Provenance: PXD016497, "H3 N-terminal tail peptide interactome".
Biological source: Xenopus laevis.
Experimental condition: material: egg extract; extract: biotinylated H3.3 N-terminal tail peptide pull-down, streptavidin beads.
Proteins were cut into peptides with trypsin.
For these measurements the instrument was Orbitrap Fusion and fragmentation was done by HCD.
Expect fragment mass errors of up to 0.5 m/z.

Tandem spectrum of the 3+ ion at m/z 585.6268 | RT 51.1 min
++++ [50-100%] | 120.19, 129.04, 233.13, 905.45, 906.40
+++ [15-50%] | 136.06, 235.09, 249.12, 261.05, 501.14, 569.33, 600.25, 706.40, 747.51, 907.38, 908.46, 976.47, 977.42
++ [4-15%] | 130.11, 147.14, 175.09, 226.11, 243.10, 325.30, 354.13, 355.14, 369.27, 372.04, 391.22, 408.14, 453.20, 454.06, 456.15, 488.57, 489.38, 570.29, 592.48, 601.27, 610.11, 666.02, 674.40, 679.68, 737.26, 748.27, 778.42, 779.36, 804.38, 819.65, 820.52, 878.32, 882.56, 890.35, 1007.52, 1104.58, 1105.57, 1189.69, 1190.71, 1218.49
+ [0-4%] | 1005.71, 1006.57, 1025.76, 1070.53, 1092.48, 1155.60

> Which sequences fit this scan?
FLFENQAPAHVYYR
Reliability: 99%

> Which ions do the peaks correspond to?
120.19 -> F immonium, 136.06 -> Y immonium, 175.09 -> y1, 233.13 -> a2, 243.10 -> b2-H2O, 261.05 -> b2, 369.27 -> y5^2+, 408.14 -> b3, 453.20 -> y7^2+, 488.57 -> y8^2+, 501.14 -> y3, 569.33 -> b10-H2O^2+, 600.25 -> y4, 601.27 -> y4 iso1, 610.11 -> y10^2+, 674.40 -> y11^2+, 737.26 -> y5, 804.38 -> y13^2+, 905.45 -> y7, 906.40 -> y7 iso1, 976.47 -> y8, 977.42 -> y8 iso1, 1104.58 -> y9, 1105.57 -> y9 iso1, 1155.60 -> b10, 1218.49 -> y10

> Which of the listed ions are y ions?
y1, y3, y4, y5, y7, y8, y9, y10, y11 and y13.